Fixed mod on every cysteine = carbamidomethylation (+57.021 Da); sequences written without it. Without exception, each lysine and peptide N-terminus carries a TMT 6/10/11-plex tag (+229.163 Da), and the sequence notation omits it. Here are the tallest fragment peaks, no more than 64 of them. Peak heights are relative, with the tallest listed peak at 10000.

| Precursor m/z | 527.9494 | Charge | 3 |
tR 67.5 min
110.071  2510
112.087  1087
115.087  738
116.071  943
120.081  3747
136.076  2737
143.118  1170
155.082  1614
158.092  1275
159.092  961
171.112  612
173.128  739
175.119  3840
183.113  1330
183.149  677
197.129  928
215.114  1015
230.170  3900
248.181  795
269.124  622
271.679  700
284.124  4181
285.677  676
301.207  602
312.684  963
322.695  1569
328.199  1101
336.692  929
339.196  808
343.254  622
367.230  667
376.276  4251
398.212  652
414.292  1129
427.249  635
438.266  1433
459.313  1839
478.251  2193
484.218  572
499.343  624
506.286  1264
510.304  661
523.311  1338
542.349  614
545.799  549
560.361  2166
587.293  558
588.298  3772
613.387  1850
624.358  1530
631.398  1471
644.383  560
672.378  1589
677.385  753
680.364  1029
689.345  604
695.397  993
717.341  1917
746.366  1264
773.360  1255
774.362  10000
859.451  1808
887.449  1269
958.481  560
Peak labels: [(376.276, "y1 +K"), (523.311, "y2 +M(+15.99)"), (624.358, "y3 +T"), (312.684, "y3 2+"), (695.397, "y4 +A"), (588.298, "b3 +GWD"), (717.341, "b4 +E"), (774.362, "b5 +G"), (887.449, "b6 +I"), (958.481, "b7 +A"), (459.313, "y2-CH4SO"), (506.286, "y2-NH3"), (560.361, "y3-CH4SO"), (631.398, "y4-CH4SO"), (677.385, "y4-H2O"), (339.196, "y4-H2O 2+"), (689.345, "a4"), (746.366, "a5"), (859.451, "a6"), (159.092, "imm W"), (230.170, "tag ion")]
Best match: GWDEGIATM(+15.99)K (0.99)
Modifications: oxidation on M9; Monoisotopic mass: 1580.8274 Da; Mass error: -0.7 ppm; Intensity explained: 45%; Backbone bonds with an ion: 7 of 9; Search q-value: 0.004; Taxon: Synechococcus elongatus; Observed mass: 1580.826 Da; Order not fixed by the main ion series: G1-D3

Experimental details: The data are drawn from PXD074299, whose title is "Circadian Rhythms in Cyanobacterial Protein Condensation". The analysed material came from Synechococcus elongatus PCC 7942 = FACHB-805. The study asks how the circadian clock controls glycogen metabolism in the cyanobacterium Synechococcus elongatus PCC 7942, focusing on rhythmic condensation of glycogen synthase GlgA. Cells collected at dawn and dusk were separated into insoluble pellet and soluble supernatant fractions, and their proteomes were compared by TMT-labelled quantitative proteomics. Pellet and supernatant proteins chloroform-methanol extracted, trypsin digested, TMT labelled and fractionated; nano C18 Reprosil column, 180 min ACN gradient, Orbitrap Fusion Lumos DDA top20 HCD. Sample conditions: strain: PCC 7942; time: dawn; extract: soluble supernatant fraction. Digested with trypsin. Instrument and fragmentation method: Orbitrap Fusion Lumos, HCD.